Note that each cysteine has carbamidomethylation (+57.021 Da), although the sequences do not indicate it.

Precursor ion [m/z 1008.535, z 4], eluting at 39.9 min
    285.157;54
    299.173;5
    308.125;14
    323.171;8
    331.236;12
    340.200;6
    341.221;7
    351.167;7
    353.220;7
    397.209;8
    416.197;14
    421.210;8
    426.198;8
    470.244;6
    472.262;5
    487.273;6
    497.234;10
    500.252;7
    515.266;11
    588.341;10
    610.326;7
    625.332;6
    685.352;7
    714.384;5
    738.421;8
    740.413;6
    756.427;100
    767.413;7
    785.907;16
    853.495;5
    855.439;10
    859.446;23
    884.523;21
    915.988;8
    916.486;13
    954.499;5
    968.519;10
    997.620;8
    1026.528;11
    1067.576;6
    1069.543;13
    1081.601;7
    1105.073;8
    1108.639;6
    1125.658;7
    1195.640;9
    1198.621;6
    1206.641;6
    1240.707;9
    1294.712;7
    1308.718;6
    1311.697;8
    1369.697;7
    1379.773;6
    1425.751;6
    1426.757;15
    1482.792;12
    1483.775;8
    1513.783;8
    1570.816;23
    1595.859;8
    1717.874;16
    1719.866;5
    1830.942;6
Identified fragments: 331.236 y3 +ALK; 588.341 y6 +GAE; 756.427 y8 +PA; 884.523 y9 +K; 997.620 y10 +L; 1125.658 y11 +Q; 1240.707 y12 +D; 1426.757 y14 +GE; 1513.783 y15 +S; 1570.816 y16 +G; 785.907 y16^2+; 1717.874 y17 +F; 859.446 y17^2+; 1830.942 y18 +L; 915.988 y18^2+; 1069.543 y21^2+ +SGY; 1105.073 y22^2+ +A; 285.157 b3 +GNI; 416.197 b4 +M; 515.266 b5 +V; 1369.697 b12; 685.352 b12^2+; 1482.792 b13 +L; 1595.859 b14 +I; 738.421 y8-18; 1108.639 y11-17; 487.273 a5; 299.173 int NLA; 308.125 int SGY; 341.221 int LIN; 421.210 int SGYL; 426.198 int PAGAE; 497.234 int PAGAEA; 916.486 y18^2+ isotope
Hits: {"GNIMVDLNNERLLINLASGYLFGSGEDQLKPAGAEALK": "99%"}
Modifications: none | Molecular formula: C177H288N48O57S | Calculated mass: 4030.0834 Da | Source protein: Putative Outer membrane protein, OmpA/MotB family (NITMOv2_0198, A0A0K2G6R5) | Residues: 287-324 | Measured neutral mass: 4030.111 Da | Order not shown by the fragments: G1-I3, D6-L12, N15-L16, S18-Y20, G25-E26, P31-A32, G33-E35, A36-K38

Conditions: Source organism: Nitrospira moscoviensis. The sample: strain: M-1; genome: NZ_CP011801.1; material: cells; medium: NOB mineral salts medium with nitrite; setting: membrane bioreactor, steady state; extract: membrane protein fraction (DDM solubilised). The proteins were cleaved with trypsin. The mass spectrometer used for acquisition was Q Exactive.